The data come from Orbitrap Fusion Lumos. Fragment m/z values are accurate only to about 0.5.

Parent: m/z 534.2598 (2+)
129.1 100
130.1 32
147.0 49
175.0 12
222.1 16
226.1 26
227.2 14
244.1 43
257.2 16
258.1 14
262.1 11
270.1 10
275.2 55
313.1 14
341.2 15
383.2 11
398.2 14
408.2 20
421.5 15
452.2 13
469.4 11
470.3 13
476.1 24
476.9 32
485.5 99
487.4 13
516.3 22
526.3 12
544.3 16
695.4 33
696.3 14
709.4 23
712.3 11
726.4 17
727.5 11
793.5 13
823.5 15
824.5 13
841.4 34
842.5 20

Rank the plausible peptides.
1) KDS[+79.9663]LGPDKK, 0.99

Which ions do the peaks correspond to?
y1-H2O 129.1
precursor-H3PO4²⁺ 485.5
y2 275.2
y1 147.0
b2 244.1
y8-H3PO4 841.4
b7-H3PO4 695.4
b2-H2O 226.1
y8-H3PO4 iso1 842.5
y7-H3PO4 726.4
y2-H2O 257.2
y5 544.3
b8-H3PO4 823.5
b3-H3PO4 313.1
b7-H3PO4 iso1 696.3
y4 487.4
b7 793.5
y8²⁺ or y4-NH3 470.3
a3 383.2

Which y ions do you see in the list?
y1, y2, y4 and y5.